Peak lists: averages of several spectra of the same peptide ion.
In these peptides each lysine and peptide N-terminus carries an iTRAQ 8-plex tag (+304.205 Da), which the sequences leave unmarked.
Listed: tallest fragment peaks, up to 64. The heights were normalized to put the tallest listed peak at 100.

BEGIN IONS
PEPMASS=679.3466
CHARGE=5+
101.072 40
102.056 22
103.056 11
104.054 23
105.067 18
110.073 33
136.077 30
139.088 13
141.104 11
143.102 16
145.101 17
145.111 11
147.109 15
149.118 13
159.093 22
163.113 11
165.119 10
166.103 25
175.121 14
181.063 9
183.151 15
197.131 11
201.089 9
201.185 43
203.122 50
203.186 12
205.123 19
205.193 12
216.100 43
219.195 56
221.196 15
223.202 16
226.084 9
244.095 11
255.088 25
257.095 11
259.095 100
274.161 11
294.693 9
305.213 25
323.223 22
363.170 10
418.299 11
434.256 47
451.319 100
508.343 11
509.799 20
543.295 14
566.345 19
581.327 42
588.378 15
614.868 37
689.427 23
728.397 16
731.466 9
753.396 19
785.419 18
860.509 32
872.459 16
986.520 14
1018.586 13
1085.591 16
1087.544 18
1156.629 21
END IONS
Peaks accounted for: 451.319 = y1+; 588.378 = y2+; 294.693 = y2++; 689.427 = y3+; 1018.586 = y6+; 509.799 = y6++; 566.345 = y7++; 614.868 = y8++; 434.256 = b1+; 581.327 = b2+; 728.397 = b3+; 785.419 = b4+; 872.459 = b5+; 1087.544 = b7+; 363.170 = internal-SQF; 101.072 = Imm-Q; 102.056 = Imm-E; 104.054 = Imm-M; 110.073 = Imm-H; 305.213 = cleaved tag
Plausible peptides:
1. EFFGSSQLSQFMDQNNPLSEITHK 0.99
Modifications: only the fixed ones
Formula: C136[13C]14H230N38[15N]2O47S
Monoisotopic mass: 3391.6968 Da
Cleavages seen: 12 of 23
Taxon: Escherichia coli

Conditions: Material from Escherichia coli was analysed. Which fragmentation method? HCD.